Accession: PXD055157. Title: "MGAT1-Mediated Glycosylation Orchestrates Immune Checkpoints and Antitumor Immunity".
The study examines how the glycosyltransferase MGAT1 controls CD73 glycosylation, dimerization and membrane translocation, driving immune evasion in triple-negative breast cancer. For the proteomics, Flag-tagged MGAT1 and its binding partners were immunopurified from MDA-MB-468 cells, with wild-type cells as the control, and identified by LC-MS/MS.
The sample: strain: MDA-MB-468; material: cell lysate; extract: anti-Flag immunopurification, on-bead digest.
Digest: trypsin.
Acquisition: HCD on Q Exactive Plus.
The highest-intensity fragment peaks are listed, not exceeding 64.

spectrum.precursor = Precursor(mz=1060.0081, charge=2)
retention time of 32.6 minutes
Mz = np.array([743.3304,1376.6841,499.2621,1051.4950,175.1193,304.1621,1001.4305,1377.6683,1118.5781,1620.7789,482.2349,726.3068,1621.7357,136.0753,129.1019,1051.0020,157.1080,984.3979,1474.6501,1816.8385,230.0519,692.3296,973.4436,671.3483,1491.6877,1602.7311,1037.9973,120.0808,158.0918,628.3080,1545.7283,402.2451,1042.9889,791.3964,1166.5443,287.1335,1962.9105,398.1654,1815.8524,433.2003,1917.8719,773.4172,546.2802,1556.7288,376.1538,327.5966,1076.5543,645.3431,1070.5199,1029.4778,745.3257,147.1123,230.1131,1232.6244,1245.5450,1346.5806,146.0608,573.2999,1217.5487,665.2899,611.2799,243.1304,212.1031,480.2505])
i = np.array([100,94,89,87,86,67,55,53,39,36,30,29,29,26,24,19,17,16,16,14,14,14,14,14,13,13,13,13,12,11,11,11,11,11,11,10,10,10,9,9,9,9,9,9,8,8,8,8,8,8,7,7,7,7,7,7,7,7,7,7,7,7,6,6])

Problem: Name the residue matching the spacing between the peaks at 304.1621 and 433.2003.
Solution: Peak-to-peak difference 129.0382; matches glutamate (E), residue mass 129.0426.

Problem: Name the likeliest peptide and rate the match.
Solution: {"RGLGDEDGSNPFTQVLEER": "confident"}

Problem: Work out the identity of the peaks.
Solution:
mz,ion
743.3304,b7
1376.6841,y12
499.2621,b5
1051.4950,precursor-17(2+)
175.1193,y1
304.1621,y2
1001.4305,b10
1118.5781,y9
1620.7789,y14
482.2349,b5-17
726.3068,b7-17
1051.0020,precursor-18(2+)
157.1080,y1-18
984.3979,b10-17
1474.6501,b14
973.4436,y18-17(2+)
1491.6877,y13
1602.7311,y14-18
120.0808,immonium F
158.0918,y1-17
628.3080,b6
287.1335,y2-17
1962.9105,y18
1815.8524,b17
433.2003,y3
773.4172,y6
546.2802,y4
230.1131,int TQ
1232.6244,y10
1245.5450,b12
1346.5806,b13
573.2999,int PFTQV
1217.5487,a12
665.2899,b13-17(2+)
611.2799,b6-17
212.1031,int NP

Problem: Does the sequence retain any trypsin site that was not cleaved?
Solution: Missed sites: 1, after R1.